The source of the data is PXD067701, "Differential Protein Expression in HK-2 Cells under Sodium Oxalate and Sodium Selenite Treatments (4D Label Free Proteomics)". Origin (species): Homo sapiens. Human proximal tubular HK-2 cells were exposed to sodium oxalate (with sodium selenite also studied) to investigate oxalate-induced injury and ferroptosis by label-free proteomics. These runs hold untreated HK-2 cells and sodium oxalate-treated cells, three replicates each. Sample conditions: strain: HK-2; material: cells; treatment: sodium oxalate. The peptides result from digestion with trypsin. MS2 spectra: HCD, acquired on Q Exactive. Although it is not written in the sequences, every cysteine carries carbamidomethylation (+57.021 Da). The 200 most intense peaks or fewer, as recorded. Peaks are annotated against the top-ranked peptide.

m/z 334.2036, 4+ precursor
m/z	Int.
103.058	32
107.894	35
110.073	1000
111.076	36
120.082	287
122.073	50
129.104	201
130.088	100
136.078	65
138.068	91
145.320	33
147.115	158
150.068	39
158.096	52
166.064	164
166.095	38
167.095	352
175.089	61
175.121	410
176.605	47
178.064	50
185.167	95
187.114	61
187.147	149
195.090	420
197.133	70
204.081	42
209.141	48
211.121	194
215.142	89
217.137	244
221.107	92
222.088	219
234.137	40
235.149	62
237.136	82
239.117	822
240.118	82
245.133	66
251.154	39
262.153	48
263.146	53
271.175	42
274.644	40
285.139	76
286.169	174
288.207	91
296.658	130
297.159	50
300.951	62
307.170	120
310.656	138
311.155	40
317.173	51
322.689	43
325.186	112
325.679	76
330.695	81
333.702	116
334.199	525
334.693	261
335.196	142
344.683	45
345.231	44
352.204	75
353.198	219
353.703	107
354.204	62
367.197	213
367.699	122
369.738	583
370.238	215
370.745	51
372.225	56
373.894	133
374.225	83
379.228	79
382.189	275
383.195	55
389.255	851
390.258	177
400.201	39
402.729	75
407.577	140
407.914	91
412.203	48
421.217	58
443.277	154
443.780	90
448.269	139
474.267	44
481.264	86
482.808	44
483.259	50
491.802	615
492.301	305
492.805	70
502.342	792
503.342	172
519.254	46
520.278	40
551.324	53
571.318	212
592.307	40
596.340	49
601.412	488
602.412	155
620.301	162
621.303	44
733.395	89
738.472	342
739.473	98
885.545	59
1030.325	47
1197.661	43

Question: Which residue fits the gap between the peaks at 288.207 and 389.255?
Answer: Delta = 101.048; match: threonine (T) (residue mass 101.048).

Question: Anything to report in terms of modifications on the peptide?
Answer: The answer is no.

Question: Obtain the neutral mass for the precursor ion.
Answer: A neutral mass of 1332.785 Da follows from (m/z − 1.00728) × 4.

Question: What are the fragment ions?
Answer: immonium H at 110.073 | y3 at 389.255 | internal-TH at 239.117 | y4 at 502.342 | y8++ at 491.802 | y6++ at 369.738 | y5 at 601.412 | y1 at 175.121 | y6 at 738.472 | y8++ M+1 at 492.301 | immonium F at 120.082 | internal-HPF at 382.189 | y6++ M+1 at 370.238 | b6++ at 367.197 | internal-TH-CO at 211.121 | y3 M+1 at 390.258 | y4 M+1 at 503.342 | y5 M+1 at 602.412 | y7++ at 443.277 | a2 at 187.147 | y10+++ at 407.577 | y9+++ at 373.894 | b6++ M+1 at 367.699 | y6 M+1 at 739.473 | internal-TH-H2O at 221.107 | y2 at 288.207 | y10+++ M+1 at 407.914 | y7++ M+1 at 443.780 | b2 at 215.142 | b6 at 733.395 | internal-PFHV at 481.264 | y9+++ M+1 at 374.225 | internal-TH M+1 at 240.118 | internal-HV at 237.136 | internal-FH at 285.139 | b3 at 352.204 | y8++ M+2 at 492.805 | b2-H2O at 197.133 | b6+++ at 245.133 | y7 at 885.545 | y3-NH3 at 372.225 | internal-HPF M+1 at 383.195 | y9-H2O++ at 551.324 | y1-NH3 at 158.096 | internal-HV-CO at 209.141 | b3++ at 176.605 | internal-HPFH at 519.254 | immonium H M+1 at 111.076

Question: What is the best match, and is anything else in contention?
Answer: ITHPFHVITLR
Posterior probability: 99%